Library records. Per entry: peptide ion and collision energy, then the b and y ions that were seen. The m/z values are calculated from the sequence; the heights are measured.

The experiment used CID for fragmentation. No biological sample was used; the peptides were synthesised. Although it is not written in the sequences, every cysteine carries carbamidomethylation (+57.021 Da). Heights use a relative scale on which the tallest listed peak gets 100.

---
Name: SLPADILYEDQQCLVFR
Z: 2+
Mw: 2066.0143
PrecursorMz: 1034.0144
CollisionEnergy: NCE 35
mz: [322.187, 369.213, 421.256, 484.240, 533.261, 534.340, 597.324, 679.314, 694.370, 710.408, 735.856, 792.398, 822.429, 849.911, 873.472, 885.430, 933.956, 950.488, 990.498, 1002.514, 1065.515, 1117.541, 1194.557, 1245.600, 1357.620, 1373.658, 1470.705, 1533.689, 1583.789, 1646.773, 1698.816, 1745.841, 1769.853, 1866.906, 1892.910]
abundance: [12, 2, 10, 1, 1, 7, 4, 1, 18, 5, 1, 1, 13, 1, 5, 1, 100, 11, 1, 6, 28, 5, 37, 4, 49, 7, 26, 4, 5, 6, 3, 12, 1, 1, 3]
ann: ["y2", "b4", "y3", "b5", "y8++", "y4", "b6", "y10++", "y5", "b7", "y11++", "y12++", "y6", "y13++", "b8", "y14++", "y15++", "y7", "y16++", "b9", "y8", "b10", "y9", "b11", "y10", "b12", "y11", "b13", "y12", "b14", "y13", "b15", "y14", "y15", "b16"]

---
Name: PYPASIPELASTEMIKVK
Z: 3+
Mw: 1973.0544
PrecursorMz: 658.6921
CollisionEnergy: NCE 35
mz: [187.642, 244.184, 246.181, 261.123, 358.176, 374.225, 374.276, 424.749, 429.213, 468.265, 487.360, 516.245, 560.326, 618.401, 629.329, 673.373, 726.382, 729.915, 747.443, 773.431, 808.950, 855.425, 857.476, 864.948, 935.523, 939.008, 968.509, 1006.560, 1039.546, 1119.644, 1227.626, 1345.740, 1356.668, 1487.709]
abundance: [1, 1, 1, 5, 1, 1, 1, 1, 1, 1, 1, 1, 1, 1, 1, 2, 1, 1, 1, 2, 2, 1, 100, 1, 1, 2, 1, 1, 1, 1, 1, 1, 1, 1]
ann: ["y3++", "y4++", "y2", "b2", "b3", "y6++", "y3", "y7++", "b4", "y8++", "y4", "b5", "y10++", "y5", "b6", "y12++", "b7", "y13++", "y6", "y14++", "y15++", "b8", "y16++", "b16++", "y8", "y17++", "b9", "y9", "b10", "y10", "b12", "y12", "b13", "b14"]

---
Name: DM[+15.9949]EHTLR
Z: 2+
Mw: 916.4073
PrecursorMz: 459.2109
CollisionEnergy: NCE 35
mz: [175.119, 263.070, 263.658, 265.089, 288.203, 328.180, 372.155, 389.251, 392.112, 401.697, 526.310, 529.171, 630.219, 655.352, 743.303, 802.388]
abundance: [20, 30, 9, 2, 17, 23, 5, 49, 18, 100, 61, 19, 16, 71, 12, 2]
ann: ["y1", "b2", "y4++", "b4++", "y2", "y5++", "b6++", "y3", "b3", "y6++", "y4", "b4", "b5", "y5", "b6", "y6"]

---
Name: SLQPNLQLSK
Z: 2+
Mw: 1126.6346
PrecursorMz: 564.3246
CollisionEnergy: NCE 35
mz: [201.123, 234.145, 329.182, 347.229, 351.711, 400.237, 426.235, 464.267, 475.287, 520.809, 540.278, 588.372, 653.362, 702.414, 781.420, 799.467, 894.504, 927.526, 981.536]
abundance: [7, 3, 13, 3, 1, 1, 1, 39, 6, 1, 1, 1, 2, 1, 2, 100, 2, 12, 1]
ann: ["b2", "y2", "b3", "y3", "y6++", "y7++", "b4", "y8++", "y4", "y9++", "b5", "y5", "b6", "y6", "b7", "y7", "b8", "y8", "b9"]

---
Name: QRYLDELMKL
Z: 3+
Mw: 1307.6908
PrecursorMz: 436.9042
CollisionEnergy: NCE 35
mz: [132.102, 143.087, 252.664, 260.197, 281.161, 285.167, 317.186, 338.674, 374.699, 391.237, 403.196, 431.241, 448.230, 459.738, 504.321, 525.258, 561.314, 589.305, 590.823, 633.364, 676.341, 748.391, 805.384, 918.468, 1049.508]
abundance: [31, 1, 5, 16, 3, 4, 1, 15, 12, 49, 24, 100, 3, 14, 23, 6, 9, 21, 12, 9, 8, 6, 7, 2, 1]
ann: ["y1", "b2++", "y4++", "y2", "b4++", "b2", "y5++", "b5++", "y6++", "y3", "b6++", "y7++", "b3", "b7++", "y4", "b8++", "b4", "b9++", "y9++", "y5", "b5", "y6", "b6", "b7", "b8"]

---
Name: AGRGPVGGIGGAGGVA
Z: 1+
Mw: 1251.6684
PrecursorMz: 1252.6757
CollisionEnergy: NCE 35
mz: [374.203, 431.225, 439.241, 488.246, 538.310, 595.331, 601.330, 652.353, 658.352, 715.373, 765.437, 814.442, 822.458, 879.480, 911.495, 950.517, 968.516, 1007.538, 1064.560, 1124.617, 1163.628, 1181.639]
abundance: [1, 1, 1, 2, 5, 4, 2, 4, 1, 5, 2, 2, 8, 11, 8, 10, 23, 7, 9, 22, 54, 100]
ann: ["y5", "y6", "b5", "y7", "b6", "b7", "y8", "b8", "y9", "y10", "b9", "y11", "b10", "b11", "y12", "b12", "y13", "b13", "b14", "y14", "b15", "y15"]

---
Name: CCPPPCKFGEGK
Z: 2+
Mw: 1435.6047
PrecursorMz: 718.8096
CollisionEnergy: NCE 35
mz: [204.134, 321.069, 333.177, 333.184, 390.198, 413.200, 418.121, 461.726, 510.253, 515.174, 537.267, 558.779, 612.227, 617.246, 638.794, 645.757, 665.362, 772.258, 825.392, 900.352, 922.445, 1019.498, 1047.421, 1104.442, 1116.551, 1233.485, 1290.506]
abundance: [1, 18, 1, 1, 2, 1, 6, 5, 10, 2, 4, 85, 7, 3, 6, 3, 21, 1, 2, 1, 6, 14, 2, 1, 100, 6, 2]
ann: ["y2", "b2", "y3", "y6++", "y4", "y7++", "b3", "y8++", "y9++", "b4", "y5", "y10++", "b5", "b10++", "y11++", "b11++", "y6", "b6", "y7", "b7", "y8", "y9", "b8", "b9", "y10", "b10", "b11"]

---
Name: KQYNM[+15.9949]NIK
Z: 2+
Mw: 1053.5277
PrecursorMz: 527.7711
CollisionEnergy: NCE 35
mz: [257.161, 260.197, 261.141, 318.163, 341.155, 374.240, 398.176, 399.694, 420.224, 454.718, 463.724, 521.275, 534.267, 635.318, 681.302, 795.345, 798.381, 908.429, 926.440]
abundance: [4, 3, 1, 2, 1, 5, 5, 1, 4, 50, 14, 17, 1, 14, 3, 13, 72, 33, 100]
ann: ["b2", "y2", "y4++", "y5++", "b5++", "y3", "b6++", "y6++", "b3", "b7++", "y7++", "y4", "b4", "y5", "b5", "b6", "y6", "b7", "y7"]

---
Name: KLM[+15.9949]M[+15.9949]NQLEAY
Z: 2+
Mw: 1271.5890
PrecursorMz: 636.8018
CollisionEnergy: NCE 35
mz: [182.081, 242.186, 253.118, 382.161, 389.222, 389.683, 446.225, 495.245, 510.746, 536.257, 546.265, 623.304, 650.300, 737.346, 778.359, 884.382, 891.443, 1020.485, 1031.417, 1091.522, 1144.501]
abundance: [2, 1, 11, 3, 2, 2, 2, 3, 16, 4, 100, 2, 2, 1, 4, 2, 14, 30, 1, 13, 15]
ann: ["y1", "b2", "y2", "y3", "b3", "b6++", "b7++", "y4", "b8++", "b4", "b9++", "y5", "b5", "y6", "b6", "y7", "b7", "b8", "y8", "b9", "y9"]

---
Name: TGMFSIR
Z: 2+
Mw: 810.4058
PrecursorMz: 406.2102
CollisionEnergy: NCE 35
mz: [159.076, 175.119, 288.203, 290.117, 327.176, 355.686, 375.235, 437.185, 522.303, 524.217, 637.301, 653.344, 710.365]
abundance: [12, 3, 4, 23, 26, 1, 37, 11, 100, 2, 1, 43, 10]
ann: ["b2", "y1", "y2", "b3", "y5++", "y6++", "y3", "b4", "y4", "b5", "b6", "y5", "y6"]